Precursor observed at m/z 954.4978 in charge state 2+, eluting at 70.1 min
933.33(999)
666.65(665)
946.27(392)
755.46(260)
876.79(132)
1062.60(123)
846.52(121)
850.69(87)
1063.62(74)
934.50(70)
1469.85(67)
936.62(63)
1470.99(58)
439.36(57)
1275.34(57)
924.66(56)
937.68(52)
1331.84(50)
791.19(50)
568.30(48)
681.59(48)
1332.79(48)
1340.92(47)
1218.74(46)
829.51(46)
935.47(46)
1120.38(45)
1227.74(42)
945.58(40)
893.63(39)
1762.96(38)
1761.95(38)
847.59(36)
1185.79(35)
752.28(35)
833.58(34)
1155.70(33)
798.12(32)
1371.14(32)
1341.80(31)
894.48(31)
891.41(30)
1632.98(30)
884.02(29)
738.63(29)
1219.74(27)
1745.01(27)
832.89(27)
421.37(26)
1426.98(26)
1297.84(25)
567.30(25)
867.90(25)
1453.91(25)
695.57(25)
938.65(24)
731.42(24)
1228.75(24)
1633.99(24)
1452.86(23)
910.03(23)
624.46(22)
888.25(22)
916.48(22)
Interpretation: (carb)-ISAFDIRPGNILEYEK
Reliability: very likely, 90%
Next best: -
Modified residues: carbamylation on the N-terminus; Calculated mass: 1906.9789 Da; Precursor mass error: +1.1 ppm; Share of listed intensity explained: 41%; Cleavages seen: 9 of 15; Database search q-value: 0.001; Protein match: Elongation factor P (efp, A0A1E7YMT0); Position in protein: 3-18; Protein's organism: Acidithiobacillus caldus; Neutral mass: 1906.981 Da
Annotation: 421.37 (y3-H2O); 439.36 (y3); 568.30 (y4); 666.65 (y11 2+); 829.51 (b7-NH3); 846.52 (b7); 847.59 (b7 isotope); 876.79 (y15 2+); 945.58 (parent-H2O 2+); 1062.60 (y9); 1063.62 (y9 isotope); 1218.74 (y10); 1219.74 (y10 isotope); 1227.74 (b11); 1228.75 (b11 isotope); 1331.84 (y11); 1332.79 (y11 isotope); 1340.92 (b12); 1341.80 (b12 isotope); 1452.86 (b13-NH3); 1453.91 (b13-NH3 isotope); 1469.85 (b13); 1470.99 (b13 isotope); 1632.98 (b14); 1633.99 (b14 isotope); 1745.01 (b15-NH3); 1761.95 (b15); 1762.96 (b15 isotope)

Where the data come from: The sample was obtained from Acidithiobacillus caldus. The sample: strain: DSM 8584; genome: GCF_000175575.2; setting: axenic continuous culture, 38 °C; medium: Mackintosh basal salt medium with 5 mM potassium tetrathionate, pH 2.0. Peptides were generated by digestion with trypsin. Run on LTQ Orbitrap Elite, fragmented with CID. Fragments were measured at unit resolution, so match them within 0.5 m/z.